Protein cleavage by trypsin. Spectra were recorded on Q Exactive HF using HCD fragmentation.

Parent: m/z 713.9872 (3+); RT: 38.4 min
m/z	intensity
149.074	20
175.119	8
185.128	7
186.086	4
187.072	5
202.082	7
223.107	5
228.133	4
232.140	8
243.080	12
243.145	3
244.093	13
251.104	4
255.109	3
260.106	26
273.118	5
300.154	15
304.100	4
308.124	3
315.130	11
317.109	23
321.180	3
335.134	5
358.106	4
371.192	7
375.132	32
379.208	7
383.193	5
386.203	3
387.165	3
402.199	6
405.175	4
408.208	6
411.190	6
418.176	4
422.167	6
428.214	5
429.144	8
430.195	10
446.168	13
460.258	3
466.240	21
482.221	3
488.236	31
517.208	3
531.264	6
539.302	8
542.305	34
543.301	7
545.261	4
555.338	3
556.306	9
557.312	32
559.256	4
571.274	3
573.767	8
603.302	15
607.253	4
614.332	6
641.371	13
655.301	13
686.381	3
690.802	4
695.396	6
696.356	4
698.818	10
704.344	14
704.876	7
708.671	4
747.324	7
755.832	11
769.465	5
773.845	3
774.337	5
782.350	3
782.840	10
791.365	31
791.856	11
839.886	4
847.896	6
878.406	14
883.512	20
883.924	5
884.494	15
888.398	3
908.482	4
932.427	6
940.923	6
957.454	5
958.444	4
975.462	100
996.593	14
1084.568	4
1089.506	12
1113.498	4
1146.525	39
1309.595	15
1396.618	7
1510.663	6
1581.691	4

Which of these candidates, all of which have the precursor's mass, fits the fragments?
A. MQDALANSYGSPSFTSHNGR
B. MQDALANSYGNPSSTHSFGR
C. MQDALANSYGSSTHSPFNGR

It is B, MQDALANSYGNPSSTHSFGR.

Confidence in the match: 99%
Assigned peaks: 175.119: y(1) | 232.140: y(2) | 379.208: y(3) | 466.240: y(4) | 603.302: y(5) | 704.344: y(6) | 878.406: y(8) | 975.462: y(9) | 488.236: y(9)++ | 1089.506: y(10) | 545.261: y(10)++ | 1146.525: y(11) | 573.767: y(11)++ | 1309.595: y(12) | 655.301: y(12)++ | 1396.618: y(13) | 698.818: y(13)++ | 1510.663: y(14) | 755.832: y(14)++ | 1581.691: y(15) | 847.896: y(16)++ | 940.923: y(18)++ | 260.106: b(2) | 375.132: b(3) | 446.168: b(4) | 559.256: b(5) | 957.454: y(9)-H2O | 958.444: y(9)-NH3 | 747.324: y(14)-NH3++ | 782.350: y(15)-H2O++ | 782.840: y(15)-NH3++ | 932.427: y(18)-NH3++ | 243.080: b(2)-NH3 | 358.106: b(3)-NH3 | 429.144: b(4)-NH3 | 418.176: a(4) | 185.128: internal-AL | 186.086: internal-AN | 187.072: internal-DA | 202.082: internal-NS | 223.107: internal-SY-CO | 244.093: internal-QD | 251.104: internal-SY | 255.109: internal-ANS-H2O | 273.118: internal-ANS | 300.154: internal-DAL | 308.124: internal-SYG | 315.130: internal-QDA | 335.134: internal-YGN | 371.192: internal-DALA | 386.203: internal-LANS | 422.167: internal-NSYG | 428.214: internal-QDAL